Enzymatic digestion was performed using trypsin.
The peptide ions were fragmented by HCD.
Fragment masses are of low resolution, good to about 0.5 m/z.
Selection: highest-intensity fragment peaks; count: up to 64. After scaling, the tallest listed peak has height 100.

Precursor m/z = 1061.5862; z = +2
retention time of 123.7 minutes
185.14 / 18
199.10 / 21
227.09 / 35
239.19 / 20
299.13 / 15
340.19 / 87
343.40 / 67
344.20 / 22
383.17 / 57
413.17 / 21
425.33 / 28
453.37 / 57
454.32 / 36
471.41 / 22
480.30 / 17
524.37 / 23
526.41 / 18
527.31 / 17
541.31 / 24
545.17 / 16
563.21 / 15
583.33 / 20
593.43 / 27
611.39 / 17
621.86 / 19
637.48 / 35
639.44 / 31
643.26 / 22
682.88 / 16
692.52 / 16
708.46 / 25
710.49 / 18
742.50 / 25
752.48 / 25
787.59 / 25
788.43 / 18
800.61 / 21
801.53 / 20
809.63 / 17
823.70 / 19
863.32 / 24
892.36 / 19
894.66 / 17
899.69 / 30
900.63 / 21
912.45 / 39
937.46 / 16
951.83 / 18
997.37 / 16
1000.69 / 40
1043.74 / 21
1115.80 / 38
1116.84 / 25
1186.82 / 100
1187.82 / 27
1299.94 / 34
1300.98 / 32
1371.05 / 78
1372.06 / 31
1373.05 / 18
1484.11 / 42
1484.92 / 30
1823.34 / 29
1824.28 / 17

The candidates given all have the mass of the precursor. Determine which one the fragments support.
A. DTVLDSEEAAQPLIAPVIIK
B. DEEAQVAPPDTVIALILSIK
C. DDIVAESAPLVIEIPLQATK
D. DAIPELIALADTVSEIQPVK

D

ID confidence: 99%
Marked peaks:
343.40 y3
453.37 y4-H2O
471.41 y4
526.41 b5
639.44 b6
742.50 y14++
752.48 b7
800.61 y7
823.70 b8
899.69 y8
900.63 y8 13C
912.45 y17++
1000.69 y9
1115.80 y10
1116.84 y10 13C
1186.82 y11
1187.82 y11 13C
1299.94 y12
1300.98 y12 13C
1371.05 y13
1372.06 y13 13C
1484.11 y14
1484.92 y14 13C
1823.34 y17
1824.28 y17 13C